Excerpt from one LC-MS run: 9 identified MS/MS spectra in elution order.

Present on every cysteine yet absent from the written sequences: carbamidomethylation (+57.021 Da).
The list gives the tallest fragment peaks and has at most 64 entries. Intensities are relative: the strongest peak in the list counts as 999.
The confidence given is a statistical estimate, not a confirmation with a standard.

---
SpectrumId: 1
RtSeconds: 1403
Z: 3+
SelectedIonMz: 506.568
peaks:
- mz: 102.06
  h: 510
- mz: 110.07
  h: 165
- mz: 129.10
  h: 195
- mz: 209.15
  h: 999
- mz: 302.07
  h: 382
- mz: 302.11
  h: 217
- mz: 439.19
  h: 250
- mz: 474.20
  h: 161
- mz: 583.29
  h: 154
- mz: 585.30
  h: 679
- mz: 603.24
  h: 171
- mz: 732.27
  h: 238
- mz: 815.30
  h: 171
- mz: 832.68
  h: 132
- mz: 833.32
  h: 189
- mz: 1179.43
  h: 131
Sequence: SRDDEETVDSHVK picked at isotope +1 (confidence 90%)
Monoisotopic mass: 1515.6801 Da
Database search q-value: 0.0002
Observed mass: 1516.682 Da (M+1 peak)
Peak annotations: imm. E = 102.06; imm. H = 110.07; y1-H2O = 129.10; internal VDSH = 439.19; b4 = 474.20; y5 = 585.30; b5 = 603.24; b6 = 732.27; b7-H2O = 815.30; b7 = 833.32

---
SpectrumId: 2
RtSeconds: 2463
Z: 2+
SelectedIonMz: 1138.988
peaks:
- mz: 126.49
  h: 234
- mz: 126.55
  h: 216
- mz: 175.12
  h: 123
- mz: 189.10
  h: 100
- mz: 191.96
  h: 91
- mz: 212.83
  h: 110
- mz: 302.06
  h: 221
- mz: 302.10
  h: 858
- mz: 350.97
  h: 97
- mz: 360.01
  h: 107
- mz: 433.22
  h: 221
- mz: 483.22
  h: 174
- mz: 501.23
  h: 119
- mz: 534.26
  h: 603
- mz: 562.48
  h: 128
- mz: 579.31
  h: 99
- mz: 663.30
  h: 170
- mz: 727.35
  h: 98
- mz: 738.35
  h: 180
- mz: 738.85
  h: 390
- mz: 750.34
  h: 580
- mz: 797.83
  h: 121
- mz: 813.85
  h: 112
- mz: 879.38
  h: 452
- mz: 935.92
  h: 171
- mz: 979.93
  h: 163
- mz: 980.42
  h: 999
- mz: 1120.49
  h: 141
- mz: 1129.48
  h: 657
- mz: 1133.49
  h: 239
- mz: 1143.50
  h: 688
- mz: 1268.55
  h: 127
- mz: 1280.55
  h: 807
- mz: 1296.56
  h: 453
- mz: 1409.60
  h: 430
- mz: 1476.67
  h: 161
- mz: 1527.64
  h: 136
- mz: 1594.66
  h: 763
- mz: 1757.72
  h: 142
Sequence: GSSSSLYGQEHYTESETGNSR picked at isotope +1 (confidence 99%)
Monoisotopic mass: 2274.9625 Da
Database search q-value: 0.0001
Observed mass: 2275.961 Da (M+1 peak)
Peak annotations: y1 = 175.12; y4 = 433.22; b6-H2O = 501.23; y5 = 534.26; y6 = 663.30; y7 = 750.34; y14 2+ = 797.83; y8 = 879.38; y16 2+ = 935.92; y9 = 980.42; precursor-H2O 2+ = 1129.48; b11 = 1133.49; y10 = 1143.50; a12 = 1268.55; y11 = 1280.55; b12 = 1296.56; y12 = 1409.60; y14 = 1594.66; y15 = 1757.72

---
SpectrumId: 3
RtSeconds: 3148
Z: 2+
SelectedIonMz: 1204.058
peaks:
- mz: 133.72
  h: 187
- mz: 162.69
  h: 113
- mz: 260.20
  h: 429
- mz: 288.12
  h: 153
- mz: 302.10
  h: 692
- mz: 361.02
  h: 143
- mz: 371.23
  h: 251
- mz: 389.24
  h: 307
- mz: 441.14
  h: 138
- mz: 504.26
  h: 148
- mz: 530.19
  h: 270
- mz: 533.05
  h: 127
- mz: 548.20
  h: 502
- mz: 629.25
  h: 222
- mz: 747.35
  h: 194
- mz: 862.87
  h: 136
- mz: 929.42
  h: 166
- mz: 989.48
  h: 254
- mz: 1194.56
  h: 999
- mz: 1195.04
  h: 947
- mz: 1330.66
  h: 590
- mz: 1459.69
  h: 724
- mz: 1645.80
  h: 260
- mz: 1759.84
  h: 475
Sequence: EMSEAVNSVEGGGAVNKNEDEIK picked at isotope +1 (confidence 90%)
Monoisotopic mass: 2405.1016 Da
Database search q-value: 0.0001
Observed mass: 2406.101 Da (M+1 peak)
Peak annotations: y2 = 260.20; internal SEA = 288.12; y3-H2O = 371.23; y3 = 389.24; y4 = 504.26; b5-H2O = 530.19; b5 = 548.20; b6-H2O = 629.25; y6 = 747.35; b9-H2O = 929.42; y8 = 989.48; precursor-H2O 2+ = 1194.56; precursor-NH3 2+ = 1195.04; y13 = 1330.66; y14 = 1459.69; y16 = 1645.80; y17 = 1759.84

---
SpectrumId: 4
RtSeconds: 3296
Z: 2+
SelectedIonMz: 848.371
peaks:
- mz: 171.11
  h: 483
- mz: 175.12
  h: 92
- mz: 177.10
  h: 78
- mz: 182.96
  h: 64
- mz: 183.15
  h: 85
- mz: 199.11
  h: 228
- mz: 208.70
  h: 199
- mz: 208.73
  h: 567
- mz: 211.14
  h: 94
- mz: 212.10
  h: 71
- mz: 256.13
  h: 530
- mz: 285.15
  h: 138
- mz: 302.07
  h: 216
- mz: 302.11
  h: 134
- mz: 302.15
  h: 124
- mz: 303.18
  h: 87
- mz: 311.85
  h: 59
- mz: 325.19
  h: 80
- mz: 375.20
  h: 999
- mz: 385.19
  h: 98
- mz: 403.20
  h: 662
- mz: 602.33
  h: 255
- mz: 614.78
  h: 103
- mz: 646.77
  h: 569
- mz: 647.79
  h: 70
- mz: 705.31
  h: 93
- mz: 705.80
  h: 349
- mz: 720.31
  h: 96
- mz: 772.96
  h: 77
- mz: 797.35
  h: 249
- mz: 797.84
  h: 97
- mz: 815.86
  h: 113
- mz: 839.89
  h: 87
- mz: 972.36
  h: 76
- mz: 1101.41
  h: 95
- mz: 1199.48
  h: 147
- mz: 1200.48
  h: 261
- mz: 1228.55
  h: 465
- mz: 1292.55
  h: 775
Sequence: TPGFPSDM[Oxidation]EDGGEIAR picked at isotope +1 (confidence 90%)
Monoisotopic mass: 1693.7254 Da
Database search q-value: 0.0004
Observed mass: 1694.727 Da (M+1 peak)
Peak annotations: a2 = 171.11; y1 = 175.12; b2 = 199.11; b3 = 256.13; internal PGF = 302.15; a4 = 375.20; b4-H2O = 385.19; b4 = 403.20; y6 = 602.33; y12 2+ = 646.77; y13 2+ = 720.31; y15 2+ = 797.35; y12-CH4SO = 1228.55; y12 = 1292.55

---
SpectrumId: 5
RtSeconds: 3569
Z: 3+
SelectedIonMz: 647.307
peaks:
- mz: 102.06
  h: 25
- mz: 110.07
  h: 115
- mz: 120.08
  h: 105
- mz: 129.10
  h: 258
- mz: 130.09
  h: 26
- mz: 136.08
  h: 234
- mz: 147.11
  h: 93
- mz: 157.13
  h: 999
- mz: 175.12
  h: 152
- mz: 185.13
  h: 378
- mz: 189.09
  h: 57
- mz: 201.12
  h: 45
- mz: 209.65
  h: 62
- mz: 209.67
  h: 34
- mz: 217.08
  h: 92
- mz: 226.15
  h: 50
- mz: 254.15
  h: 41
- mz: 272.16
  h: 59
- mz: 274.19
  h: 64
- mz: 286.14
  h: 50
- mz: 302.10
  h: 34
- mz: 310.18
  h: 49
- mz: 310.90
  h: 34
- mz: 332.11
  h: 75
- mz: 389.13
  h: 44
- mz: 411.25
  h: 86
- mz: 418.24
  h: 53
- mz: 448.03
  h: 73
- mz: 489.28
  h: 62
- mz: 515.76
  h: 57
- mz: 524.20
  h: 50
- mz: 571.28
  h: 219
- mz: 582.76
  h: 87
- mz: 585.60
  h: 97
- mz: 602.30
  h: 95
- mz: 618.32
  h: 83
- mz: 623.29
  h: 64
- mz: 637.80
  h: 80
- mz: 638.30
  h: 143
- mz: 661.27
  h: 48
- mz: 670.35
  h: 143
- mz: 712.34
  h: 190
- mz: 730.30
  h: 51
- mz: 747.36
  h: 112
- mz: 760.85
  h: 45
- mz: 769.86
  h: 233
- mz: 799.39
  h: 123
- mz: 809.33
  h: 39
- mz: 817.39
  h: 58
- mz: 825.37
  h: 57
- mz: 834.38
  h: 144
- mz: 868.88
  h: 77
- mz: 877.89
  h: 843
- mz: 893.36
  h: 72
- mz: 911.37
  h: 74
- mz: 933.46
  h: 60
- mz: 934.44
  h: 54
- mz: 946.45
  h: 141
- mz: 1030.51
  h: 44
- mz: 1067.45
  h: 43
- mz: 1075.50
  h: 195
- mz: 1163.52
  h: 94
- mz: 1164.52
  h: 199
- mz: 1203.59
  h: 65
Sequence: ALSEDGYKEFEVCHVR picked at isotope +1 (confidence 99%)
Monoisotopic mass: 1937.8942 Da
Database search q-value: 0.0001
Observed mass: 1938.899 Da (M+1 peak)
Peak annotations: imm. E = 102.06; imm. H = 110.07; imm. F = 120.08; imm. Y = 136.08; a2 = 157.13; y1 = 175.12; b2 = 185.13; internal SE-CO = 189.09; internal LS = 201.12; internal SE = 217.08; b3-H2O = 254.15; b3 = 272.16; y2 = 274.19; y4 2+ = 286.14; internal SED = 332.11; internal SEDG = 389.13; y3 = 411.25; y4 = 571.28; y14 3+ = 585.60; y9 2+ = 602.30; y15 3+ = 623.29; y5 = 670.35; y11 2+ = 712.34; y12-H2O 2+ = 760.85; y12 2+ = 769.86; y6 = 799.39; y13-H2O 2+ = 825.37; y13 2+ = 834.38; y14-H2O 2+ = 868.88; y14 2+ = 877.89; y15 2+ = 934.44; y7 = 946.45; y8 = 1075.50; y9 = 1203.59

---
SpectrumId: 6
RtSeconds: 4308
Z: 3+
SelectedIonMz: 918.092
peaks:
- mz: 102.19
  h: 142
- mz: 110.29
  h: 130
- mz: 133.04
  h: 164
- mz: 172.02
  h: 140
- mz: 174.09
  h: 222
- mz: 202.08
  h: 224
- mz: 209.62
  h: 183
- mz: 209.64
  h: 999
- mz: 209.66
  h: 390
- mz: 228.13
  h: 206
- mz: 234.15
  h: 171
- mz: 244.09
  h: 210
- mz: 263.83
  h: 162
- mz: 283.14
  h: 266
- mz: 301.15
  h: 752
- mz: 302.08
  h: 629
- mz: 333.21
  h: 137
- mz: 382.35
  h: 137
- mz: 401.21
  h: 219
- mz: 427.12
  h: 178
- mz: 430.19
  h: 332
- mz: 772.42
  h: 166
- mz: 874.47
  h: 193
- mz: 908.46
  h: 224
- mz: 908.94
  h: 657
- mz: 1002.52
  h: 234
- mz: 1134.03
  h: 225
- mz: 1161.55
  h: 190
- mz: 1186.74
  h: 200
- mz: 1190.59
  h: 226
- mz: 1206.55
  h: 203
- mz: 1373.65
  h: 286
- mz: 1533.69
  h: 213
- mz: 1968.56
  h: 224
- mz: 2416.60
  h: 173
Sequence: NSVELCTEALVCPSEGEDVNGVDKK picked at isotope +3 (confidence 90%)
Monoisotopic mass: 2748.2582 Da
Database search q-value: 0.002
Observed mass: 2751.254 Da (M+3 peak)
Peak annotations: imm. C(cam) = 133.04; a2 = 174.09; b2 = 202.08; b3-H2O = 283.14; b3 = 301.15; b4 = 430.19; y8 = 874.47; y17 2+ = 908.94; y13 = 1373.65; y14 = 1533.69

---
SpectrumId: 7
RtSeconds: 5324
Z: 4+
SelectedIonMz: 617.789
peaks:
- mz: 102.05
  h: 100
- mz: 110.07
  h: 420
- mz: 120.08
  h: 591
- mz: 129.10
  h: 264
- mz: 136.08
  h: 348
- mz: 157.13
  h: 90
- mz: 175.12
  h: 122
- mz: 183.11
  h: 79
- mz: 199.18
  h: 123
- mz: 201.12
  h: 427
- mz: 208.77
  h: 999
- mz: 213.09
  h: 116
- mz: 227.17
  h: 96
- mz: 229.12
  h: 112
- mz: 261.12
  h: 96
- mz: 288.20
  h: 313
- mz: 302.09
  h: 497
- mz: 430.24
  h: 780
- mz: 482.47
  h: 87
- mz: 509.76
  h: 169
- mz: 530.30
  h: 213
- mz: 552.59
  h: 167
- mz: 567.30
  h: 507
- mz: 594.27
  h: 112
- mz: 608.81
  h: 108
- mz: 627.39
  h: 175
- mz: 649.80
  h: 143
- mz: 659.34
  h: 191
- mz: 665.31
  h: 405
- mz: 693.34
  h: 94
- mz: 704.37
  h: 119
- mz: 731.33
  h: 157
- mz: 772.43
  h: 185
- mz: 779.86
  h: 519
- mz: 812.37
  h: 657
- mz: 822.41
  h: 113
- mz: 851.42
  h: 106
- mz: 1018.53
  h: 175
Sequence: DLPHMAFPPYGENFFHHPTGR picked at isotope +1 (confidence 99%)
Monoisotopic mass: 2466.1328 Da
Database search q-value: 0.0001
Observed mass: 2467.127 Da (M+1 peak)
Peak annotations: imm. E = 102.05; imm. H = 110.07; imm. F = 120.08; imm. Y = 136.08; y1 = 175.12; a2 = 201.12; b2 = 229.12; internal PY = 261.12; y4 = 430.24; y14 3+ = 552.59; y5 = 567.30; b5 = 594.27; y11 2+ = 649.80; b6 = 665.31; y6 = 704.37; y12 2+ = 731.33; y13 2+ = 779.86; b7 = 812.37; y7 = 851.42

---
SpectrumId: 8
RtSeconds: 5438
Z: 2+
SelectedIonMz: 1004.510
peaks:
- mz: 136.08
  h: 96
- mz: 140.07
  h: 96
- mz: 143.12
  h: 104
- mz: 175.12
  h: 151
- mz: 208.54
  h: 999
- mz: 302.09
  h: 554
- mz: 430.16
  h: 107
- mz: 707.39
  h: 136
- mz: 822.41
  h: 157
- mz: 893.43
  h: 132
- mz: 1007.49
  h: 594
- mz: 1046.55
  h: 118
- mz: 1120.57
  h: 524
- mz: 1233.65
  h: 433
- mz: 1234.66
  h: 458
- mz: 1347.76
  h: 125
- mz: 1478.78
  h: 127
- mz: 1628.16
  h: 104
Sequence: VAENDMLLINADYQQLR picked at isotope +2 (confidence 90%)
Monoisotopic mass: 2004.9939 Da
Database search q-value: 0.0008
Observed mass: 2007.005 Da (M+2 peak)
Peak annotations: imm. Y = 136.08; a2 = 143.12; y1 = 175.12; internal AEND = 430.16; y5 = 707.39; y6 = 822.41; y7 = 893.43; y8 = 1007.49; y9 = 1120.57; y10 = 1233.65; y10 iso1 = 1234.66

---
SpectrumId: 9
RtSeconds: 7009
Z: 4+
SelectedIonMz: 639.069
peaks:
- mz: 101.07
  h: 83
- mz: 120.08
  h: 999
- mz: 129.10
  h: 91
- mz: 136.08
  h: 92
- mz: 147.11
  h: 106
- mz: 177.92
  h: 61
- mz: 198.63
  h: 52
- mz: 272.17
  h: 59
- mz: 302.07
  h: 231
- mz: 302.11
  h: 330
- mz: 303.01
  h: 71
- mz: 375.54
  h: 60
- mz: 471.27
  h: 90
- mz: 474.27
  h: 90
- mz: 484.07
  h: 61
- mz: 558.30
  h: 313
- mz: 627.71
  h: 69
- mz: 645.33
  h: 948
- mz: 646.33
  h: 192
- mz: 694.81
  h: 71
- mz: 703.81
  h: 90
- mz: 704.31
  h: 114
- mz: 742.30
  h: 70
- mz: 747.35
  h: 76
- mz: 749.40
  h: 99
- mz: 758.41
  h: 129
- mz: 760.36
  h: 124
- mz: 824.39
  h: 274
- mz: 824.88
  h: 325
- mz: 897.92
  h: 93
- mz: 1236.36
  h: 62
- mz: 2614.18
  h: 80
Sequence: KSEDLSM[Oxidation]HLDSFLQFLSSAQPR picked at isotope +1 (confidence 90%)
Monoisotopic mass: 2551.2377 Da
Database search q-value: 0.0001
Observed mass: 2552.247 Da (M+1 peak)
Peak annotations: imm. Q = 101.07; imm. F = 120.08; y2 = 272.17; y4 = 471.27; y5 = 558.30; y6 = 645.33; b12-H2O 2+ = 694.81; y7 = 758.41; b13 2+ = 760.36; b14 2+ = 824.39; b15 2+ = 897.92

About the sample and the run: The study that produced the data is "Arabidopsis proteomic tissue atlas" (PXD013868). The sample originates from Arabidopsis thaliana. Cleaved with trypsin. Data were collected with HCD fragmentation on Q Exactive HF.